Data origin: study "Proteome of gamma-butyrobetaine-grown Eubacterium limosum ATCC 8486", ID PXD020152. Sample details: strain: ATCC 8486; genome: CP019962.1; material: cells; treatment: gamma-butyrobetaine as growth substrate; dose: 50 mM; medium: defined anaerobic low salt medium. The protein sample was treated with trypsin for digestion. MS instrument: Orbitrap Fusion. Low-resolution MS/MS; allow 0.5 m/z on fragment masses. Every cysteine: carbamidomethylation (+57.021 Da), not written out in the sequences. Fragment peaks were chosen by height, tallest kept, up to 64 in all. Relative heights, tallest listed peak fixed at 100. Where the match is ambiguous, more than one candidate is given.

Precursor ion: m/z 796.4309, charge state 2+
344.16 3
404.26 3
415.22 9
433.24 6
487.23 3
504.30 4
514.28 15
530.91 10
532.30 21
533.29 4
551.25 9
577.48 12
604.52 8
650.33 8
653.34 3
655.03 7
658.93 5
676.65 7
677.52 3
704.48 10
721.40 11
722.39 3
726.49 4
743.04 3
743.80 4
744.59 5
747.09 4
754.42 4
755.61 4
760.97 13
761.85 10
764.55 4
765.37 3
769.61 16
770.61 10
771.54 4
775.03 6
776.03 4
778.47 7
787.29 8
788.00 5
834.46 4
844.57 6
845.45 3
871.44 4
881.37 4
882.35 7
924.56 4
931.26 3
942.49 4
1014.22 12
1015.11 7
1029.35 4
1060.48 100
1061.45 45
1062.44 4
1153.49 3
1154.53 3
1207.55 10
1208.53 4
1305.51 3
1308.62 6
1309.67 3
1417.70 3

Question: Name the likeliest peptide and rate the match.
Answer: LAVTFPEIAVM(+15.99)QTR - 0.99

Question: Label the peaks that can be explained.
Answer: [(404.26, "y3"), (504.30, "a5"), (514.28, "b5-H2O"), (530.91, "y9^2+"), (532.30, "b5"), (551.25, "y4"), (650.33, "y5"), (704.48, "y12^2+"), (721.40, "y6"), (722.39, "y6 M+1"), (787.29, "parent-H2O^2+"), (834.46, "y7"), (871.44, "b8"), (924.56, "b9-H2O"), (942.49, "b9"), (1060.48, "y9"), (1061.45, "y9 M+1"), (1207.55, "y10"), (1208.53, "y10 M+1"), (1308.62, "y11"), (1309.67, "y11 M+1"), (1417.70, "b13")]

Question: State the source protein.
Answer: Pyruvate, phosphate dikinase (ppdK, A0ABT5UJH0), residues 668 to 681 (other genes whose proteins hold it: 1).

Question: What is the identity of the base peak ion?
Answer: The identity of the m/z 1060.48 peak is y9: the last 9 residues (PEIAVMQTR), charge 1+.